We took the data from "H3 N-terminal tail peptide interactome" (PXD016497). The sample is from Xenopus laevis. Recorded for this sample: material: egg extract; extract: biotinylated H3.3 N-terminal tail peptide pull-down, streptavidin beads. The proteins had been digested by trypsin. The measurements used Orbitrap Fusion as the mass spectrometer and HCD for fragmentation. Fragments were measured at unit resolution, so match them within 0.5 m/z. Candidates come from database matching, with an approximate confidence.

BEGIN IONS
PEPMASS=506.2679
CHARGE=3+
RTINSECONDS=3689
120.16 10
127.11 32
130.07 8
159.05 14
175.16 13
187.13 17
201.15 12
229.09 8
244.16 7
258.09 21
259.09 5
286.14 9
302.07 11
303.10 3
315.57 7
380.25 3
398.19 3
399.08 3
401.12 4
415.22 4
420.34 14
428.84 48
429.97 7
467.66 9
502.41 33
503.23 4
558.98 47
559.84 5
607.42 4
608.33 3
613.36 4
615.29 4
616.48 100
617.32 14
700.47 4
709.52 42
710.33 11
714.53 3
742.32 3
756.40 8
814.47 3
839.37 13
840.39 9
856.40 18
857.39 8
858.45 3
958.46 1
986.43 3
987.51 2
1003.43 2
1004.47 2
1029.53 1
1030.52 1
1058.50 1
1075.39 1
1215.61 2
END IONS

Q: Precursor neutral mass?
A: (m/z − 1.00728) × 3 = 1515.782 Da.

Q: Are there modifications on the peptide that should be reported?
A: No, none to report.

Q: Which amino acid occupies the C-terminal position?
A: Arginine, symbol R.

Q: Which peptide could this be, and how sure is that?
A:
#1 VWDLFPEAERVR [0.99]

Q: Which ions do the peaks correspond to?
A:
immonium F: 120.16
immonium W: 159.05
y1: 175.16
b3++: 201.15
a2: 258.09
b2: 286.14
y5++: 315.57
b3: 401.12
y7++: 428.84
y8++: 502.41
y9++: 558.98
y10-H2O++: 607.42
y10++: 616.48
y11-H2O++: 700.47
y11++: 709.52
y6-NH3: 742.32
y7-NH3: 839.37
y7-NH3 iso1: 840.39
y7: 856.40
y7 iso1: 857.39
b8: 958.46
y8-NH3: 986.43
y8-NH3 iso1: 987.51
y8: 1003.43
y8 iso1: 1004.47

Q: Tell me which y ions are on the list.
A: y1, y5, y7, y8, y9, y10 and y11.